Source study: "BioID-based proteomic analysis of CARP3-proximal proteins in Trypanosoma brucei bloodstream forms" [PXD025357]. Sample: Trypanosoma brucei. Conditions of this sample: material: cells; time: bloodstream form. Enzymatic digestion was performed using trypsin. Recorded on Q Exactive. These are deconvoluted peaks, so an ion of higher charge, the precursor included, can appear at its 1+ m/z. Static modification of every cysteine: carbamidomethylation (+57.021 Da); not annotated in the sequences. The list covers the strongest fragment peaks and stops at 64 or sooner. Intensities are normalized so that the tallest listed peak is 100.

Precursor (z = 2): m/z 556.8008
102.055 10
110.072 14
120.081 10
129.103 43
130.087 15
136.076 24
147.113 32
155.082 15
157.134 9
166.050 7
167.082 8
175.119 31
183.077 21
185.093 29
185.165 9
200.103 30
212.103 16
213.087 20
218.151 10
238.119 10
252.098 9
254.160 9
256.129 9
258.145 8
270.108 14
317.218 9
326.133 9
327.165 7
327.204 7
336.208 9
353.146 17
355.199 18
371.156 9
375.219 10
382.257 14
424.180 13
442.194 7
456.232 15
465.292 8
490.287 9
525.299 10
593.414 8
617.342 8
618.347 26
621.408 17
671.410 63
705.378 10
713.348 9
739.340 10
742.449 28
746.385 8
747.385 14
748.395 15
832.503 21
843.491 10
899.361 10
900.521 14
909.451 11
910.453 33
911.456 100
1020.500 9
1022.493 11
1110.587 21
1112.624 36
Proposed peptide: DPGTAPSAVVAK
Estimated probability: 99%
Close rivals: none
Intensity explained: 39% | Bond coverage: 7 of 11 | From protein: Uncharacterized protein (Tb10.61.2190, Q388F0) | Location: 360-371 | Neutral mass: 1111.587 Da | Order not fixed by the main ion series: D1-P2, P6-V9
Ions assigned: y1 +K at 147.113, y2 +A at 218.151, y3 +V at 317.218, y7 at 671.410, y7++ at 336.208, y8 +A at 742.449, y9 +T at 843.491, y10 +G at 900.521, b2 +DP at 213.087, b3 +G at 270.108, b4 +T at 371.156, b5 +A at 442.194, y1-H2O at 129.103, y1-NH3 at 130.087, y7-H2O++ at 327.204, y11-H2O++ at 490.287, b3-H2O at 252.098, b4-H2O at 353.146, b5-H2O at 424.180, a2 at 185.093, internal PGT-H2O at 238.119, internal PGT at 256.129, internal SAV at 258.145, internal PGTA at 327.165, internal PSAV at 355.199